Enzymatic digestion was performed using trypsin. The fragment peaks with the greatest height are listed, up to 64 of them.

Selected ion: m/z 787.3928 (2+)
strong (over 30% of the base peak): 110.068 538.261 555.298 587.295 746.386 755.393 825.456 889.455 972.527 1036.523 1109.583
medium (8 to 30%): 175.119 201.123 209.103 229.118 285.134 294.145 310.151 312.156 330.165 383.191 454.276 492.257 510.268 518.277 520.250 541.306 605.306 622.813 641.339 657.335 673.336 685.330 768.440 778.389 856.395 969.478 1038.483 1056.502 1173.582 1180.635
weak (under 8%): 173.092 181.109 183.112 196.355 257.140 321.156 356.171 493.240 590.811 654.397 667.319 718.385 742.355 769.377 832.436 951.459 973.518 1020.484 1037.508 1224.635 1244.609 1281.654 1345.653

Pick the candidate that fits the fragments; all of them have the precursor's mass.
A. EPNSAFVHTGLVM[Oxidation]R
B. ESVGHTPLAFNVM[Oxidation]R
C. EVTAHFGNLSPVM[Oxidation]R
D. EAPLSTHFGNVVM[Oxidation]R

Choice C (EVTAHFGNLSPVM[Oxidation]R).

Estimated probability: 0.99
Marked peaks: {"int TA": 173.09, "y1": 175.12, "int AH-CO": 181.11, "a2": 201.12, "int AH": 209.10, "b2": 229.12, "int HF-CO": 257.14, "int HF": 285.13, "int TAH": 310.15, "b3-H2O": 312.16, "b3": 330.17, "int AHF": 356.17, "b4-H2O": 383.19, "y4-CH4SO": 454.28, "a5": 510.27, "y4": 518.28, "b5-H2O": 520.25, "b5": 538.26, "y5-CH4SO": 541.31, "y10-CH4SO++": 555.30, "y10++": 587.30, "y11-CH4SO++": 590.81, "y5": 605.31, "y11++": 622.81, "y12-CH4SO++": 641.34, "y6-CH4SO": 654.40, "a6": 657.34, "b6-H2O": 667.32, "y12++": 673.34, "b6": 685.33, "y6": 718.39, "b7": 742.36, "p-CH4SO++": 755.39, "y7-CH4SO": 768.44, "p-H2O++": 778.39, "y8-CH4SO": 825.46, "y7": 832.44, "b8": 856.40, "y8": 889.46, "b9-H2O": 951.46, "b9": 969.48, "y9-CH4SO": 972.53, "y9": 1036.52, "b10": 1056.50, "y10-CH4SO": 1109.58, "y10": 1173.58, "y11": 1244.61}